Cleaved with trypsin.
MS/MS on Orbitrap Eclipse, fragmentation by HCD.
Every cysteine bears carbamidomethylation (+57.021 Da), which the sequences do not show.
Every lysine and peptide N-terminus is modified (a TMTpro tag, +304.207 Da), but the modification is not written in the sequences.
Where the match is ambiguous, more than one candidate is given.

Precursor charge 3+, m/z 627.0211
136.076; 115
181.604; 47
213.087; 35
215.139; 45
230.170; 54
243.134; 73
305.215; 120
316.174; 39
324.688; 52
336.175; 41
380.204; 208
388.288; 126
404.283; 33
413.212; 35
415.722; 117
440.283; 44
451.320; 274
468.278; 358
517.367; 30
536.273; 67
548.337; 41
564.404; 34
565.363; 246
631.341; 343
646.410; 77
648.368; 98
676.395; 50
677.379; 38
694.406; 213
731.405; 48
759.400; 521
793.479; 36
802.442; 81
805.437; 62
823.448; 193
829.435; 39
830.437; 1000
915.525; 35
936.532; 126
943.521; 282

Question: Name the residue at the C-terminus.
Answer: K, lysine.

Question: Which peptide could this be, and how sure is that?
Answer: YYQAILEENK, very high

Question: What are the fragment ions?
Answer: imm(Y) (136.08), internal-LE-CO (215.14), internal-LE (243.13), cleaved tag (305.22), a1 (440.28), y1 (451.32), b1 (468.28), y2-NH3 (548.34), y2 (565.36), b2 (631.34), y3-H2O (676.40), y3-NH3 (677.38), y3 (694.41), a3 (731.41), b3 (759.40), a4 (802.44), y4-H2O (805.44), y4 (823.45), b4 (830.44), a5 (915.53), y5 (936.53), b5 (943.52)